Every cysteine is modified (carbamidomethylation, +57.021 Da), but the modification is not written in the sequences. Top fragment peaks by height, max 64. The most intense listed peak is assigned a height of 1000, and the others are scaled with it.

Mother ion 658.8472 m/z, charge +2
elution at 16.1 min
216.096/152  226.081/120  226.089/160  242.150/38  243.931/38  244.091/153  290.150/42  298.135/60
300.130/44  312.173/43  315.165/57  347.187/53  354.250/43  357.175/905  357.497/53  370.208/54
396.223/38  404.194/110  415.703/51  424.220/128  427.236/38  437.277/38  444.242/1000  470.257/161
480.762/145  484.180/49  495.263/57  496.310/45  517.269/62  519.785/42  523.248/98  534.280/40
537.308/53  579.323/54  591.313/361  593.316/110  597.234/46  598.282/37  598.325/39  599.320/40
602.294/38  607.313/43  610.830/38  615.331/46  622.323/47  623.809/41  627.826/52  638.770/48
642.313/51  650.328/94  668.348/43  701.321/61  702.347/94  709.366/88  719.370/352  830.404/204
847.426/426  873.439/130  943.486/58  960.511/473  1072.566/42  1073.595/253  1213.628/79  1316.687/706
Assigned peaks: 347.187 = y3 +EAK | 444.242 = y4 +P | 591.313 = y5 +F | 719.370 = y6 +Q | 847.426 = y7 +Q | 424.220 = y7^2 | 960.511 = y8 +L | 480.762 = y8^2 | 1073.595 = y9 +L | 537.308 = y9^2 | 244.091 = b2 +NE | 357.175 = b3 +L | 470.257 = b4 +L | 598.325 = b5 +Q | 873.439 = b7 +QF | 702.347 = y6-NH3 | 830.404 = y7-NH3 | 415.703 = y7-NH3^2 | 943.486 = y8-NH3 | 593.316 = y10-NH3^2 | 226.081 = b2-H2O | 216.096 = a2 | 650.328 = precursor-NH3^2 | 1316.687 = precursor | 242.150 = int. LQ | 370.208 = int. LQQ | 404.194 = int. QQF
Shortlist:
  NELLQQFPEAK | 99%
PTMs: none
Calculated mass: 1315.6772 Da
Intensity explained: 77%
Backbone bonds with an ion: 7 of 10
Protein match: Intrastrand cross-link recognition protein (IXR1, P33417)
Species: Saccharomyces cerevisiae
Order taken from the database: N1-E2, E9-K11

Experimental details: Origin (species): Saccharomyces cerevisiae. Conditions of this sample: strain: BY4741; material: isolated vacuoles; genotype: vps35 deletion; time: stationary phase. For digestion, trypsin was used. Measurements were performed with timsTOF Pro as the instrument.